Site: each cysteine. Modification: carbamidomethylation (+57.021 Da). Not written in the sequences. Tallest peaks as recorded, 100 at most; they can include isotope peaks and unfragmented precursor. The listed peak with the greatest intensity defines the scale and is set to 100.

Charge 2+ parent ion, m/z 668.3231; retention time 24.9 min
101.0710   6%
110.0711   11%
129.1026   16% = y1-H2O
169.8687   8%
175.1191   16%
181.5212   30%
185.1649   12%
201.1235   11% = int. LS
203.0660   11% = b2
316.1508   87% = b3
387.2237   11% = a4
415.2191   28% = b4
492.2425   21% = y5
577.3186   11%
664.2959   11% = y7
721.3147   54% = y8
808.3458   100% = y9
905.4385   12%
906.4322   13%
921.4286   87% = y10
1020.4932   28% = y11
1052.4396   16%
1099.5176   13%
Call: SDIVLSGGDSGNSK
Confidence: 99%
PTMs: none
Bonds covered: 7 of 13
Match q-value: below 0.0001
Source protein: WD domain, G-beta repeat-containing protein (TGME49_228400, S8EVA1)
Protein's organism: Toxoplasma gondii
Residues the ladder does not order: S1-D2, G8-D9, S10-K14

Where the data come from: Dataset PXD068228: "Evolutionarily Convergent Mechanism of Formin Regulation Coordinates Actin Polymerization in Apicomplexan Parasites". The analysed material came from Toxoplasma gondii ME49. Experimental condition: strain: ME49; extract: in-gel tryptic digest. The protease here was trypsin. Instrument of acquisition: Orbitrap Eclipse.